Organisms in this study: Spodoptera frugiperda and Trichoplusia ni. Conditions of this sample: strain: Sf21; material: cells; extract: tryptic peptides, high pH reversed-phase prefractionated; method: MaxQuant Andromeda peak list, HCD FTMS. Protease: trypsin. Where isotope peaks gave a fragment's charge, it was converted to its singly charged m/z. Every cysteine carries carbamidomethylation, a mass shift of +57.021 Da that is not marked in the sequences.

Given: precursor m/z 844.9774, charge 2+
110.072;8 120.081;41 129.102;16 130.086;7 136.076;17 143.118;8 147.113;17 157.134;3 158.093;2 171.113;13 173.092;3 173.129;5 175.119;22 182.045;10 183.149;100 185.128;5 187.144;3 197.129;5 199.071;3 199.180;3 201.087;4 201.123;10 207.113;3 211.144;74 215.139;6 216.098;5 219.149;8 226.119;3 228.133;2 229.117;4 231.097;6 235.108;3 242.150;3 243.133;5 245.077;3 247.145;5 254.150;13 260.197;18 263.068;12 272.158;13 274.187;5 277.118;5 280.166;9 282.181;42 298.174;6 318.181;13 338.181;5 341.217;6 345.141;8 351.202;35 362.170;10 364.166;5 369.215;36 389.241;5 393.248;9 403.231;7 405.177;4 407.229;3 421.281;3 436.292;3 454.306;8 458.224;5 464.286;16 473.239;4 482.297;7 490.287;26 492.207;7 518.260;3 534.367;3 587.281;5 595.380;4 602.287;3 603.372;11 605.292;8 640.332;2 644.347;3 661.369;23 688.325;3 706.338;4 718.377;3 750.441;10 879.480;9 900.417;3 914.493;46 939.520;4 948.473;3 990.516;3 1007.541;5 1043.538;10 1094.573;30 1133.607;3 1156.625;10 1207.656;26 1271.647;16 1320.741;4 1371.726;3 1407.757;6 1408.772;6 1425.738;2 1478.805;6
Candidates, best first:
#1 PLASILSQEFITELK (confidence 99%)
Modified residues: none | Monoisotopic mass: 1687.9396 Da | Bond coverage: 13 of 14 | From protein: Uncharacterized protein LOC118276642 (LOC118276642, A0A9R0DYB3) | Protein's organism: Spodoptera frugiperda | Precursor neutral mass: 1687.940 Da | Order not shown by the fragments: P1-L2
What each peak is:
120.081 F immonium
129.102 y1-H2O
130.086 y1-NH3
147.113 y1
157.134 int(LA-CO)
173.129 int(SI-CO)
183.149 a2
185.128 int(LA)
187.144 int(IT-CO)
197.129 int(IT-H2O)
201.123 int(SI)
211.144 b2
215.139 int(IT)
216.098 int(SQ)
231.097 int(TE)
243.133 int(EL)
260.197 y2
277.118 int(EF)
282.181 b3
341.217 a4
345.141 int(SQE)
351.202 b4-H2O
369.215 b4
389.241 y3
405.177 int(QEF)
454.306 a5
458.224 int(LSQE)
464.286 b5-H2O
482.297 b5
490.287 y4
492.207 int(SQEF)
518.260 int(QEFI)
595.380 b6
603.372 y5
750.441 y6
879.480 y7
939.520 b9
990.516 y8-NH3
1007.541 y8
1094.573 y9
1207.656 y10
1320.741 y11
1478.805 y13